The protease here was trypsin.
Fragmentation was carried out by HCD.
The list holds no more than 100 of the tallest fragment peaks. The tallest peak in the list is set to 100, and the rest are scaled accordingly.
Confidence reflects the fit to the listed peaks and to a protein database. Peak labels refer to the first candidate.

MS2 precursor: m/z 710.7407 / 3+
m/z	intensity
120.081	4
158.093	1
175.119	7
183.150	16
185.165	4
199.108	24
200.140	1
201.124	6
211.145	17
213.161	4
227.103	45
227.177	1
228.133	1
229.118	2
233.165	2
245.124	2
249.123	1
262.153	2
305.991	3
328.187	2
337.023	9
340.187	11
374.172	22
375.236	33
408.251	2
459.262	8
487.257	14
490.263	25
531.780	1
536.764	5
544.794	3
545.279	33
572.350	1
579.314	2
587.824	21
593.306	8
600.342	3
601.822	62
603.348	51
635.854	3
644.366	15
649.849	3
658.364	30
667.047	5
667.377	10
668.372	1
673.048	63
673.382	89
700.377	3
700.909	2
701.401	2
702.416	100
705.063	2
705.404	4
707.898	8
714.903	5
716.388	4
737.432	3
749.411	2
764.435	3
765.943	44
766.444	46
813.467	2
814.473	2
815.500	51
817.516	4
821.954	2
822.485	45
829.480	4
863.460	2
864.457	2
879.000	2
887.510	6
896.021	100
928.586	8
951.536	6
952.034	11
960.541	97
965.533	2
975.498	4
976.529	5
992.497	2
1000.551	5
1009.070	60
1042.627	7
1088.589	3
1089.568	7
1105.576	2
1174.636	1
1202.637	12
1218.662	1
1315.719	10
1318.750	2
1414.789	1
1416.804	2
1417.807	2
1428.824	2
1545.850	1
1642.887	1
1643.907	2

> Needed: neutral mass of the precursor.
A neutral mass of 2129.200 Da follows from (m/z − 1.00728) × 3.

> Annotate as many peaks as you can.
175.119: y1 | 262.153: y2 | 375.236: y3 | 490.263: y4 | 603.348: y5 | 702.416: y6 | 815.500: y7 | 408.251: y7++ | 928.586: y8 | 1042.627: y9 | 737.432: y12++ | 765.943: y13++ | 822.485: y14++ | 896.021: y15++ | 1009.070: y17++ | 673.048: y17+++ | 211.145: b2 | 340.187: b3 | 487.257: b4 | 600.342: b5 | 813.467: b7 | 960.541: b8 | 1088.589: b9 | 544.794: b9++ | 1202.637: b10 | 601.822: b10++ | 1315.719: b11 | 658.364: b11++ | 714.903: b12++ | 764.435: b13++ | 158.093: y1-NH3 | 245.124: y2-NH3 | 887.510: y15-NH3++ | 951.536: y16-H2O++ | 952.034: y16-NH3++ | 1000.551: y17-NH3++ | 593.306: b10-NH3++ | 649.849: b11-NH3++ | 183.150: a2 | 459.262: a4 | 572.350: a5 | 1174.636: a10 | 705.063: parent-NH3+++ | 185.165: int(IV-CO) | 199.108: int(PE-CO) | 200.140: int(NL-CO) | 201.124: int(LS) | 213.161: int(IV) | 227.103: int(PE) | 227.177: int(LI) | 228.133: int(NL) | 229.118: int(LD) | 328.187: int(VLD) | 374.172: int(PEF) | 700.377: int(PEFIGR) | 120.081: imm(F) | 673.382: y17+++ isotope | 705.404: parent-NH3+++ isotope | 766.444: y13++ isotope | 814.473: b7 isotope

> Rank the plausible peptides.
IPEFIGRFQNLIVLDLSR (prob. 0.99)